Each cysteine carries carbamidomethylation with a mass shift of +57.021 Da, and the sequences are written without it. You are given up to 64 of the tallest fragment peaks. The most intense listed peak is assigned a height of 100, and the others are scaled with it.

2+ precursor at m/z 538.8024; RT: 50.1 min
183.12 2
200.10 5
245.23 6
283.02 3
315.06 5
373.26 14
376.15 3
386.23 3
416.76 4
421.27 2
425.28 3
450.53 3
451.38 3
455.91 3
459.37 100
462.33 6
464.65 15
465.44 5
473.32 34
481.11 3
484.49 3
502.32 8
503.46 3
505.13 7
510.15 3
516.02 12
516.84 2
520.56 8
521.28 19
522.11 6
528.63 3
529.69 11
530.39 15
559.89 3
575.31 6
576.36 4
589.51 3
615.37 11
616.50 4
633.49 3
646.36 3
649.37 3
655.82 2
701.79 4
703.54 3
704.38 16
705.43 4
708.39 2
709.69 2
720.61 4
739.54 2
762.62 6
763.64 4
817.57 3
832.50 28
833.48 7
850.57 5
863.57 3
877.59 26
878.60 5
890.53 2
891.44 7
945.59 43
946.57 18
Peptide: AQDFLEKIL (prob. 99%)
Formula: C50H81N11O15
Precursor error: -1.0 ppm
Intensity explained: 46%
Bonds covered: 6 of 8
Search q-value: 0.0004
Protein match: Arginine transport ATP-binding protein ArtM (artM, P54537)
Location: 232-240
Protein's organism: Bacillus subtilis
Observed mass: 1075.590 Da
Residues whose order the peaks leave open: A1-Q2, D3-F4
Annotation: {"b8": 945.59, "b8²⁺": 473.32, "b7": 832.50, "y7": 877.59, "b8 isotope": 946.57, "b6": 704.38, "y3": 373.26, "y5": 615.37, "p-H2O²⁺": 529.69, "y4": 502.32, "b7 isotope": 833.48, "b5": 575.31, "b4": 462.33, "y2": 245.23, "y7 isotope": 878.60, "b2": 200.10, "b6 isotope": 705.43, "y5 isotope": 616.50, "b2-NH3": 183.12}

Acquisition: The sample originates from Bacillus subtilis subsp. subtilis str. 168. Experimental condition: strain: 168 trp+; material: cells (intracellular proteins); extract: Arg-C digest; method: LTQ Orbitrap Elite, CID. The data were collected using CID fragmentation. Fragments were measured at unit resolution, so match them within 0.5 m/z.